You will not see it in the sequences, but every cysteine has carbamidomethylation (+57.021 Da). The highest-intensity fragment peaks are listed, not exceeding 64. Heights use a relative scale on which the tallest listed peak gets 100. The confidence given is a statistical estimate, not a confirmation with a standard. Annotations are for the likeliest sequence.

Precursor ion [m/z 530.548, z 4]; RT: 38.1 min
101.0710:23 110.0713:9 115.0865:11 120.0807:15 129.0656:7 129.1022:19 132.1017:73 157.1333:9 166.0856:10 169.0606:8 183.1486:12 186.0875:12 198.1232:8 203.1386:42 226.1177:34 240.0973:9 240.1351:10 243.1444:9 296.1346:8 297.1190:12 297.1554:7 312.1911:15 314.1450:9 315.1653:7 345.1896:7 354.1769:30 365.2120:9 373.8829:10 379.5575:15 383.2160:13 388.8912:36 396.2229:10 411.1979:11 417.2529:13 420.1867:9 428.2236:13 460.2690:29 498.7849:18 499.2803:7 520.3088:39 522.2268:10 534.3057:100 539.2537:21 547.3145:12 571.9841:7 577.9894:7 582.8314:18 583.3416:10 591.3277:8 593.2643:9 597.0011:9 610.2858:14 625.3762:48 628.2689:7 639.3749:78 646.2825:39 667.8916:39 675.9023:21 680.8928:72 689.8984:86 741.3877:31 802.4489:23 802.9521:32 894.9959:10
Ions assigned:
mz,ion
101.0710,Imm-Q
132.1017,y1
186.0875,QG internal
198.1232,PQ-CO internal
203.1386,y2
226.1177,PQ internal
297.1554,QAP internal
312.1911,PIT internal
314.1450,QGQ internal
354.1769,PQQ internal
388.8912,b10+++
411.1979,PQQG internal
460.2690,b12+++
498.7849,b8++
534.3057,b9++
539.2537,PQQGQ internal
577.9894,b15+++
582.8314,b10++
597.0011,b16+++
639.3749,b11++
680.8928,b12-H2O++
689.8984,b12++
741.3877,y7
802.4489,b14++
802.9521,b14++ isotope
894.9959,b16++
Call: RRLKEQGQAPITPQQGQAL
Estimated probability: 99%
Modifications: none
Molecular formula: C90H155N31O28
Matched intensity: 61%
Protein's organism: Homo sapiens

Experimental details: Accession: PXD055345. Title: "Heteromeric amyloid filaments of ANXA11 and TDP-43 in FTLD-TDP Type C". The sample analysed here came from Homo sapiens. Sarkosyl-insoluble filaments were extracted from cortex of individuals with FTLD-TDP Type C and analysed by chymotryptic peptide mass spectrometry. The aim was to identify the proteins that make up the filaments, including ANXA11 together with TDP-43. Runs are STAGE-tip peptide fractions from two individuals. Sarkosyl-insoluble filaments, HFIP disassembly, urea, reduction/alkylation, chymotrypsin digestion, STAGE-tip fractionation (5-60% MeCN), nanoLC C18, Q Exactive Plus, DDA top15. Sample conditions: material: prefrontal cortex, sarkosyl-insoluble filament extract; clinical group: FTLD-TDP type C; extract: sarkosyl-insoluble, chymotrypsin digest; fraction: 4. Digestion: chymotrypsin. Spectra from Q Exactive Plus, fragmentation method HCD.